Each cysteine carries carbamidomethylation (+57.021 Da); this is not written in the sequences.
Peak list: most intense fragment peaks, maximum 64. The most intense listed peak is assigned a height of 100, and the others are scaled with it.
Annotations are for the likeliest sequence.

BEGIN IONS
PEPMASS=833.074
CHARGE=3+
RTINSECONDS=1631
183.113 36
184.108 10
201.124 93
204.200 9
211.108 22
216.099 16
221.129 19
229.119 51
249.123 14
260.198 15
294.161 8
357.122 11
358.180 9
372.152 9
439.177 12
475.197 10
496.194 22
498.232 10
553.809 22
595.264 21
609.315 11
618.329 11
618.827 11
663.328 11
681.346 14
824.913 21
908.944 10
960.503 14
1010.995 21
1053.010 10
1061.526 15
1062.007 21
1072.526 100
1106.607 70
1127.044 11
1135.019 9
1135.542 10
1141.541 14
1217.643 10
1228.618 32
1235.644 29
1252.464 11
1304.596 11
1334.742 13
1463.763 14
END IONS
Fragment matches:
a2	201.124
b2-H2O	211.108
int(FT-CO)	221.129
b2	229.119
int(FT)	249.123
y2	260.198
b3-H2O	358.180
int(ENQ)	372.152
y9++	553.809
y10-H2O++	609.315
y10++	618.329
y10++ iso1	618.827
y5-H2O	663.328
y5	681.346
b16++	908.944
y17++	1010.995
y18-NH3++	1053.010
y18++	1061.526
y9	1106.607
y10-H2O	1217.643
y10	1235.644
y11	1334.742
y12	1463.763
Peptide candidates:
1. EVFTGEENQEVEPSIKEEYIK (0.90)
Chemical formula: C110H169N25O41
Share of listed intensity explained: 55%
Order not shown by the fragments: E1-V2, G5-Q9, P13-K16, E17-Y19, I20-K21

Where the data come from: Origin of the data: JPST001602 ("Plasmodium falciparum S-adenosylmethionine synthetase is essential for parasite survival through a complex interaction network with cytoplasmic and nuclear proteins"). Peptides were produced with trypsin as the protease. Fragmentation mode: HCD.